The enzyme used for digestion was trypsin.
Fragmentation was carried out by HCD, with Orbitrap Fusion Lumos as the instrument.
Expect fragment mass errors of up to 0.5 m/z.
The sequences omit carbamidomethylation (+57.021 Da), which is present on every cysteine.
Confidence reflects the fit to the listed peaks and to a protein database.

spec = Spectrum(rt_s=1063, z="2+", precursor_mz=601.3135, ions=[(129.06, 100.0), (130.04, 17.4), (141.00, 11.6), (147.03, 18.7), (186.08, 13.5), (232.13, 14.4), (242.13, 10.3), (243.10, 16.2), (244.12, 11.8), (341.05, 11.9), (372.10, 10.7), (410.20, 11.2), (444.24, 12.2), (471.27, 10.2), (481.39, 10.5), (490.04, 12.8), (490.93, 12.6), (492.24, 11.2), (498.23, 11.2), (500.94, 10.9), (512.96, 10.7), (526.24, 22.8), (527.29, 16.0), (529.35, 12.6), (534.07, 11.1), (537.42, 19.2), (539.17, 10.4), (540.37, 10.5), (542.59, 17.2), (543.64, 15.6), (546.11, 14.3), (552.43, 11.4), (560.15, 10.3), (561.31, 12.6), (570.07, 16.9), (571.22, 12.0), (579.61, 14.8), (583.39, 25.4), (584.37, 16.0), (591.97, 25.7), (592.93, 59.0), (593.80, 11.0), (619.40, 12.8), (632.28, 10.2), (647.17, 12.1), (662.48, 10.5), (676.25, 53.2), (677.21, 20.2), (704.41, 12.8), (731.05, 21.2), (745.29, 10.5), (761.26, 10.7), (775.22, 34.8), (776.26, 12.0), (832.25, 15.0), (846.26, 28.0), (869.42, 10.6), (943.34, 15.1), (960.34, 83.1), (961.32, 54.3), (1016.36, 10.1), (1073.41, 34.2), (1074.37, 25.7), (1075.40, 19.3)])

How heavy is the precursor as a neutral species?
M = (m/z − 1.00728) × 2 = 1200.612 Da.

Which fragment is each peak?
232.13 -> y(2); 490.04 -> y(4); 676.25 -> y(6); 775.22 -> y(7); 846.26 -> y(8); 960.34 -> y(9); 1073.41 -> y(10); 537.42 -> y(10)++; 242.13 -> b(2); 526.24 -> b(5); 583.39 -> b(6); 943.34 -> y(9)-NH3; 410.20 -> b(4)-NH3; 677.21 -> y(6) isotope; 776.26 -> y(7) isotope; 961.32 -> y(9) isotope; 1074.37 -> y(10) isotope

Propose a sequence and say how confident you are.
#1 KLNAVGEEEGR (confidence 0.99)